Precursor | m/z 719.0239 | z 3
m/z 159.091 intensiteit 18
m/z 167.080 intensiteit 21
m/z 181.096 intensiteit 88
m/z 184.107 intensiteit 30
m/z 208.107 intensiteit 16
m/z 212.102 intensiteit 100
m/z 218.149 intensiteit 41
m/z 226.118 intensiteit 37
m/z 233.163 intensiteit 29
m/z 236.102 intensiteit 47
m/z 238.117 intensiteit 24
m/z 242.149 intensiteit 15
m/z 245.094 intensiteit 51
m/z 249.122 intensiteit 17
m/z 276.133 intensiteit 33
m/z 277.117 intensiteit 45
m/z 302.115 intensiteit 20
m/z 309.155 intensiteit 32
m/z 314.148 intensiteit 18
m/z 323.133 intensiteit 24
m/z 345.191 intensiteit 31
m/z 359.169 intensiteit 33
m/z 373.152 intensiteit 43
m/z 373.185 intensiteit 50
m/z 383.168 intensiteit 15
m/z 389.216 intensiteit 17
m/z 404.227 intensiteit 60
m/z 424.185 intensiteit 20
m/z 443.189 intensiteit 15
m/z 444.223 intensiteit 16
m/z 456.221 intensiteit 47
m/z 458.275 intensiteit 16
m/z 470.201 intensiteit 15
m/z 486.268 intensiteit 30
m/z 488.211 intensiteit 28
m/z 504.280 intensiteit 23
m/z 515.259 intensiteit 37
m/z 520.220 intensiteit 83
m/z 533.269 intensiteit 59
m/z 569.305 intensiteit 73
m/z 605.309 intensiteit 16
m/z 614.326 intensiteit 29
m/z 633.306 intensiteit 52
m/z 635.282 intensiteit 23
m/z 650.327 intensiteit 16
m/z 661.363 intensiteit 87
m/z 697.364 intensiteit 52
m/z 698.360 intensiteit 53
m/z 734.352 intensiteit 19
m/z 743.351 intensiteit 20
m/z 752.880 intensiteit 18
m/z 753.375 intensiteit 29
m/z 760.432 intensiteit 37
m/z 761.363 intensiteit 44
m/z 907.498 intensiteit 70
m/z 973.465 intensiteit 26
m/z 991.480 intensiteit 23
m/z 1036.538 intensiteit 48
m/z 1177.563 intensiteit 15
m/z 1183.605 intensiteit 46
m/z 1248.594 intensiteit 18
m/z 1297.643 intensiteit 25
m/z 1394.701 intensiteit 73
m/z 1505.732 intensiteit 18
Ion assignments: 218.149 -> y2 +AK, 404.227 -> y3 +W, 533.269 -> y4 +E, 661.363 -> y5 +K, 760.432 -> y6 +V, 907.498 -> y7 +F, 1036.538 -> y8 +E, 1183.605 -> y9 +F, 1297.643 -> y10 +N, 1394.701 -> y11 +P, 245.094 -> b2 +M(+15.99)P, 302.115 -> b3 +G, 373.152 -> b4 +A, 520.220 -> b5 +F, 633.306 -> b6 +I, 761.363 -> b7 +Q, 515.259 -> y4-H2O, 1505.732 -> y12-NH3, 752.880 -> y12-H2O(2+), 753.375 -> y12-NH3(2+), 181.096 -> b2-CH4SO, 238.117 -> b3-CH4SO, 309.155 -> b4-CH4SO, 456.221 -> b5-CH4SO, 569.305 -> b6-CH4SO, 697.364 -> b7-CH4SO, 743.351 -> b7-H2O, 605.309 -> a6, 184.107 -> int(PN-CO), 212.102 -> int(PN), 226.118 -> int(QP), 242.149 -> int(IQ), 249.122 -> int(FE-CO), 276.133 -> int(GAF), 277.117 -> int(FE), 359.169 -> int(PNF), 373.185 -> int(PGAF), 389.216 -> int(FIQ), 424.185 -> int(FEF), 444.223 -> int(KEW), 486.268 -> int(FIQP), 488.211 -> int(PNFE), 504.280 -> int(EFVK), 614.326 -> int(PGAFIQ), 635.282 -> int(PNFEF), 734.352 -> int(PNFEFV), 159.091 -> immonium W
Candidates:
1. M(+15.99)PGAFIQPNFEFVKEWAK [0.99]
Precursor error: -5.1 ppm
Matched intensity: 83%
Bonds covered: 15 of 17
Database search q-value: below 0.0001
Protein's organism: Flavobacterium johnsoniae
Measured neutral mass: 2154.050 Da
Residues the ladder does not order: M1-P2, A17-K18

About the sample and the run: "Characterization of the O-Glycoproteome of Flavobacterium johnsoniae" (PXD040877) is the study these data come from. The sample was sourced from Flavobacterium johnsoniae UW101. Recorded for this sample: strain: UW101; material: soluble fraction; extract: SDS-PAGE gel bands, trypsin digest. enzyme=trypsin. The spectra were recorded on Orbitrap Fusion Lumos.